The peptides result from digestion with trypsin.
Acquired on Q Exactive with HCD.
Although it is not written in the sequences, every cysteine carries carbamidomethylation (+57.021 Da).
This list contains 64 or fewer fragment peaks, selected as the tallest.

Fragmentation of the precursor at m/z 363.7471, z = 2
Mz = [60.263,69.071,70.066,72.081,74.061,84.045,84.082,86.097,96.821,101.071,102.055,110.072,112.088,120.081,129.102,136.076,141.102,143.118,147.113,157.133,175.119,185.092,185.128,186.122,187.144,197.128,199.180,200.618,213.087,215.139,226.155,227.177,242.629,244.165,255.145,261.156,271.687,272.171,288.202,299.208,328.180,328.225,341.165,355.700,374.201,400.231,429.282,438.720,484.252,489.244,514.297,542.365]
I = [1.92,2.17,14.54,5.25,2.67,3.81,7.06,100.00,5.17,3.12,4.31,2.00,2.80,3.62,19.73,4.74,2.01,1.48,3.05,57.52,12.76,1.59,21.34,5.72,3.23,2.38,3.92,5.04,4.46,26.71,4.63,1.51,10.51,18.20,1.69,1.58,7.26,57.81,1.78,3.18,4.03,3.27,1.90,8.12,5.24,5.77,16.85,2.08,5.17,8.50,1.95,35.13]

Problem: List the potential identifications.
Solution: ALLGKPK (98%)

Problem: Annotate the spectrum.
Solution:
147.11  y1
244.17  y2
429.28  y4
542.37  y5
271.69  y5++
328.23  y6++
185.13  b2
129.10  y1-H2O
226.16  y2-H2O
157.13  a2
186.12  GK internal
199.18  LL-CO internal
227.18  LL internal
299.21  LGK internal
70.07  imm. P
84.08  imm. K-NH3
86.10  imm. L/I

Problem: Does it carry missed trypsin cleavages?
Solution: It has none.

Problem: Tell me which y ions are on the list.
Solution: y1, y2, y4, y5 and y6.

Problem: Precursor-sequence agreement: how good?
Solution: Calculation gives m/z 363.7473, hence an error of -0.4 ppm.